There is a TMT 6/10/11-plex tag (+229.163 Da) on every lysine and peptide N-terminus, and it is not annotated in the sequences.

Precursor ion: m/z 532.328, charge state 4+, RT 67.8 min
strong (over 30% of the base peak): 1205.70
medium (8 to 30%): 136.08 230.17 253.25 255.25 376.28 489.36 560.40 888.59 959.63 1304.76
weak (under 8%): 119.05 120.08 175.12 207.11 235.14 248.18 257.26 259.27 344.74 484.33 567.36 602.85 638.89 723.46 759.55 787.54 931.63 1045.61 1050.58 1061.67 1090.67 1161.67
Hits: {"KTVTAMDVVYALK": 0.99}
Modified residues: only the fixed ones; Chemical formula: C89[13C]12H171N18[15N]3O25S; Explained intensity: 76%; Bonds covered: 11 of 12; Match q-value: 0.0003; Observed mass: 2125.283 Da; Order not shown by the fragments: K1-T2
Ion assignments:
mz,ion
136.08,imm. Y
230.17,tag ion
344.74,b2++
376.28,y1
489.36,y2
560.40,y3
723.46,y4
759.55,a3
787.54,b3
888.59,b4
931.63,a5
959.63,b5
1090.67,b6
1205.70,b7
1304.76,b8

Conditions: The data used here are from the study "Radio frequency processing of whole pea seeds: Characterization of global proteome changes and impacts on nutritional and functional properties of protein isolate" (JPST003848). Biological source: Lathyrus oleraceus subsp. oleraceus. Conditions of this sample: material: seed protein isolate. Digestion enzyme: trypsin. Acquisition was done on Q Exactive.